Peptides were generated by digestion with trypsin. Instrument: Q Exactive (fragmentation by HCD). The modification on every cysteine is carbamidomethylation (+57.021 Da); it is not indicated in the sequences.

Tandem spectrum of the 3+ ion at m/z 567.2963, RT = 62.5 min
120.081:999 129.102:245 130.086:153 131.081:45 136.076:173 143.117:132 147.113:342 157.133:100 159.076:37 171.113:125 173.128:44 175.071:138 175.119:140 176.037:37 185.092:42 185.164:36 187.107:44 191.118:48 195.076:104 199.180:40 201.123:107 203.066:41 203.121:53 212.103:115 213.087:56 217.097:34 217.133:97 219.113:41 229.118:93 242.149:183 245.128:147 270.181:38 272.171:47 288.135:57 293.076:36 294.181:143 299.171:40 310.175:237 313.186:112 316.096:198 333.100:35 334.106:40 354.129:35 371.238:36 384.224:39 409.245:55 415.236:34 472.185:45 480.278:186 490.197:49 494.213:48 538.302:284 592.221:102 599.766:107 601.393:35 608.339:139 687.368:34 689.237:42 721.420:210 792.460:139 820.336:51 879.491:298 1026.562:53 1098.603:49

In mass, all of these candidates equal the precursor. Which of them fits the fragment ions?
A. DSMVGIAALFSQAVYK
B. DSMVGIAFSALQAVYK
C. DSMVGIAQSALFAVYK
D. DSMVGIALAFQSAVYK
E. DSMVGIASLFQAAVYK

B, i.e. DSMVGIAFSALQAVYK.

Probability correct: 99%
Interpreted peaks:
y1: 147.113
y2: 310.175
y3: 409.245
y4: 480.278
y5: 608.339
y6: 721.420
y7: 792.460
y8: 879.491
y9: 1026.562
b2: 203.066
b3: 334.106
b5: 490.197
y1-H2O: 129.102
y1-NH3: 130.086
b3-H2O: 316.096
b5-H2O: 472.185
a2: 175.071
int SA-CO: 131.081
int GI-CO: 143.117
int SA: 159.076
int GI: 171.113
int AF-CO: 191.118
int AF: 219.113
int LQ: 242.149
int VGI: 270.181
int MVG: 288.135
int QAV: 299.171
int ALQ: 313.186
int ALQA: 384.224
immonium F: 120.081
immonium Y: 136.076